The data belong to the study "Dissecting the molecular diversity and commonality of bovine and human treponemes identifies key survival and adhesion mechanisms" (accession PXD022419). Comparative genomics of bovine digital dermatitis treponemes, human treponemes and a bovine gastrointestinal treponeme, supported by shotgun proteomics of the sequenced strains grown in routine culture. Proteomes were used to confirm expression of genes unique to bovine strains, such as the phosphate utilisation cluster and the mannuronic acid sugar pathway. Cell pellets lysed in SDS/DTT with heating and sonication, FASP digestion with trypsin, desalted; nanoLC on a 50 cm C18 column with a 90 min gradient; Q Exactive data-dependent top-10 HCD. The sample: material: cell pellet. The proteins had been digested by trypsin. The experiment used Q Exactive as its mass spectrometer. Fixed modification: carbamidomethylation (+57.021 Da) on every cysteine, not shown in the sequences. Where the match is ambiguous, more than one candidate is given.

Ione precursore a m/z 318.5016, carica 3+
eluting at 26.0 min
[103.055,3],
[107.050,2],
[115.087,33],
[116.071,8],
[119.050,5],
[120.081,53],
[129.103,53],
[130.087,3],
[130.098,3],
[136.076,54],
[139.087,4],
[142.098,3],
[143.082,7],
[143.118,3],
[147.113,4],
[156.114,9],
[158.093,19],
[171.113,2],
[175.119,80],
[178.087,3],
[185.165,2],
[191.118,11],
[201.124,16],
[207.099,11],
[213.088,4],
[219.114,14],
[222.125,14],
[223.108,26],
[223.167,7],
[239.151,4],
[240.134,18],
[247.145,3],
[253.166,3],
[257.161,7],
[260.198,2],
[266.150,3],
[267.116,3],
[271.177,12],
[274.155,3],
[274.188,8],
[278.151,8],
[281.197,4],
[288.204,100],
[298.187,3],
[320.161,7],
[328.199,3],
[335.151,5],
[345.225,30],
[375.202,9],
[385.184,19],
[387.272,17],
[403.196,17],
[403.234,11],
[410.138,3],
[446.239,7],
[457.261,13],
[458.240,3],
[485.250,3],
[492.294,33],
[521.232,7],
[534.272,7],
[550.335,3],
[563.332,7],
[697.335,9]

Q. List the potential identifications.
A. QKYMDLR
Reliability: 0.99

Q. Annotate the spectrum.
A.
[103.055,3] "none",
[107.050,2] "none",
[115.087,33] "none",
[116.071,8] "none",
[119.050,5] "none",
[120.081,53] "none",
[129.103,53] "none",
[130.087,3] "none",
[130.098,3] "none",
[136.076,54] "immonium Y",
[139.087,4] "none",
[142.098,3] "none",
[143.082,7] "none",
[143.118,3] "none",
[147.113,4] "none",
[156.114,9] "none",
[158.093,19] "y1-NH3",
[171.113,2] "none",
[175.119,80] "y1",
[178.087,3] "none",
[185.165,2] "none",
[191.118,11] "none",
[201.124,16] "none",
[207.099,11] "none",
[213.088,4] "none",
[219.114,14] "none",
[222.125,14] "none",
[223.108,26] "none",
[223.167,7] "none",
[239.151,4] "b2-H2O",
[240.134,18] "b2-NH3",
[247.145,3] "none",
[253.166,3] "none",
[257.161,7] "b2",
[260.198,2] "none",
[266.150,3] "none",
[267.116,3] "none",
[271.177,12] "y2-NH3",
[274.155,3] "none",
[274.188,8] "none",
[278.151,8] "none",
[281.197,4] "none",
[288.204,100] "y2",
[298.187,3] "none",
[320.161,7] "none",
[328.199,3] "none",
[335.151,5] "none",
[345.225,30] "none",
[375.202,9] "none",
[385.184,19] "none",
[387.272,17] "none",
[403.196,17] "b3-NH3",
[403.234,11] "y3",
[410.138,3] "internal-YMD",
[446.239,7] "none",
[457.261,13] "none",
[458.240,3] "none",
[485.250,3] "none",
[492.294,33] "none",
[521.232,7] "none",
[534.272,7] "y4",
[550.335,3] "none",
[563.332,7] "none",
[697.335,9] "y5"

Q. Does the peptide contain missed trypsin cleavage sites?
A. Yes, 1; the enzyme did not cut after K2.

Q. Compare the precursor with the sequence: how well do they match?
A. The calculated m/z comes out at 318.5006, for an error of +3.1 ppm.

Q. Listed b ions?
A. b2.

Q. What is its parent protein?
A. Large ribosomal subunit protein uL29 (rpmC, A0A0B7GXN8, Treponema phagedenis), residues 23 to 29 (not unique: other genes encoding it, 2).